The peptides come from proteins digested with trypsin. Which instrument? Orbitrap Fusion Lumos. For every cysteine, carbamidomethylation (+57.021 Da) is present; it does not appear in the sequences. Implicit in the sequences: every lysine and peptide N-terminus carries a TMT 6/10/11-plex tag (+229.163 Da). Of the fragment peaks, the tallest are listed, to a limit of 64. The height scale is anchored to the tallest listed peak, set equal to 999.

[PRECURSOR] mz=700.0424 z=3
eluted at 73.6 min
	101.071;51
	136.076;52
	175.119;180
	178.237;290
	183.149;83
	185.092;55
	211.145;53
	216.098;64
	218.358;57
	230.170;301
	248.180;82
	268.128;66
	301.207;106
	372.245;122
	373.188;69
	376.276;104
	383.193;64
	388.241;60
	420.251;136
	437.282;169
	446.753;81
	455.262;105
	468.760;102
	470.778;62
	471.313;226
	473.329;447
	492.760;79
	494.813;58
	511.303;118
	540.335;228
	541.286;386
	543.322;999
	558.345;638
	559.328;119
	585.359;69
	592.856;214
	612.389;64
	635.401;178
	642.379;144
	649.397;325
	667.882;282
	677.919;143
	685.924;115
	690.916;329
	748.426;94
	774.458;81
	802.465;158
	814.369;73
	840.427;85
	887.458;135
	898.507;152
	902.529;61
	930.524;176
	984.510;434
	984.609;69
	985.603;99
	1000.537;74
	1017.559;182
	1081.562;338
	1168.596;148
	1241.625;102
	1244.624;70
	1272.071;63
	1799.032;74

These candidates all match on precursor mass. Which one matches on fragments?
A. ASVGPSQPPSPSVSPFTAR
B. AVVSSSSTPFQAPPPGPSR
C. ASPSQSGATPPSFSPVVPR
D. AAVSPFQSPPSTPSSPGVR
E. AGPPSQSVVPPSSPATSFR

(D)
The matched b and y ions number 3 for A, 2 for B, 3 for C, 14 for D and 3 for E.

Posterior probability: 99%
What each peak is: 558.345 (b4+), 984.510 (y10+), 541.286 (y11++), 1081.562 (y11+), 230.170 (cleaved tag), 540.335 (b4-H2O+), 471.313 (b3+), 1017.559 (b8+), 175.119 (y1+), 930.524 (b7+), 802.465 (b6+), 1168.596 (y12+), 887.458 (y9+), 372.245 (b2+), 301.207 (b1+), 492.760 (y10++), 1000.537 (b8-NH3+), 373.188 (internal PFQ), 383.193 (internal PPST), 902.529 (a7+), 101.071 (imm. Q)